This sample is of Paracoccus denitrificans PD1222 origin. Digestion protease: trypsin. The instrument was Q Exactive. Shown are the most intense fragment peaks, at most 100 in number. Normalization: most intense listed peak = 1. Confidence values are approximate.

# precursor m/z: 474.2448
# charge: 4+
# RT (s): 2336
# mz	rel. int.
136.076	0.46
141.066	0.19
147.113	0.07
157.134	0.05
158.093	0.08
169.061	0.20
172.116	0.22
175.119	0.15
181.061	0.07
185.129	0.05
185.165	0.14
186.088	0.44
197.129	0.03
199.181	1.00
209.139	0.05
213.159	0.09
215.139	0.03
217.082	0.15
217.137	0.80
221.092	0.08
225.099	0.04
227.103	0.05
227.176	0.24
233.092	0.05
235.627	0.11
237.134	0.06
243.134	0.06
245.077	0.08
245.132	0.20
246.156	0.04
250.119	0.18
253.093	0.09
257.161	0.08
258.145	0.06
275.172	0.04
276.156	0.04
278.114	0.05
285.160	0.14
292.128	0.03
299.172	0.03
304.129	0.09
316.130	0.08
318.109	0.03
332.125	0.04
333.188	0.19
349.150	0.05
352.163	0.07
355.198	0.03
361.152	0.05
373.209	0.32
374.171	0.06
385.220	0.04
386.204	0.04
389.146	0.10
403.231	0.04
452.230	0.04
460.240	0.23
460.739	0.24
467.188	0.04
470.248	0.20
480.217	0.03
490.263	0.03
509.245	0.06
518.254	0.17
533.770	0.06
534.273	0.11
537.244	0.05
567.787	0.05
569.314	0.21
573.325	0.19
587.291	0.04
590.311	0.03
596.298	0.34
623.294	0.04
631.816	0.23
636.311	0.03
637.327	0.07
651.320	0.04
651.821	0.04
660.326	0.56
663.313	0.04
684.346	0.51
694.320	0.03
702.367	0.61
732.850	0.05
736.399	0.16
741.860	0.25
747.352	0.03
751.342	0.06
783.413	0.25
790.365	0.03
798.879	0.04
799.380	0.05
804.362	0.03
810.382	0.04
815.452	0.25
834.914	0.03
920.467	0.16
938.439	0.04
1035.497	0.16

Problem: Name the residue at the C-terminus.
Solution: R, that is, arginine.

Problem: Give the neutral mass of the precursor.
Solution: Evaluating 4 × (m/z − 1.00728) gives 1892.950 Da.

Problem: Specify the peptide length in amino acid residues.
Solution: 18 residues.

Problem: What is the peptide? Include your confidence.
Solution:
1. LIANYGAGVDHVDVHSAR [0.99]

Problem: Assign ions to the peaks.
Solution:
ion	m/z
y1+	175.119
y2+	246.156
y3+	333.188
y4+	470.248
y4++	235.627
y5+	569.314
y5++	285.160
y6+	684.346
y7+	783.413
y8+	920.467
y8++	460.739
y9+	1035.497
y9++	518.254
y10++	567.787
y11++	596.298
y12++	631.816
y13++	660.326
y14++	741.860
y15++	798.879
b2+	227.176
y1-NH3+	158.093
y5-H2O++	276.156
y9-H2O++	509.245
y11-H2O++	587.291
y13-H2O++	651.320
y14-H2O++	732.850
y15-NH3++	790.365
a2+	199.181
IA-CO internal	157.134
IA internal	185.129
AN internal	186.088
HV-CO internal	209.139
YG internal	221.092
HS internal	225.099
HV internal	237.134
NY-CO internal	250.119
DH internal	253.093
NY internal	278.114
YGA internal	292.128
IAN internal	299.172
ANY internal	349.150
VDH internal	352.163
DHVD internal	467.188
immonium Y	136.076
y13-H2O++ 13C	651.821
y15++ 13C	799.380
Likely co-fragmented peptide: IVVFSGGAAK/2 at m/z 474.78, with y1+ 147.113, b2+ 213.159, y5+ 403.231, y6+ 490.263, y7+ 637.327, y8+ 736.399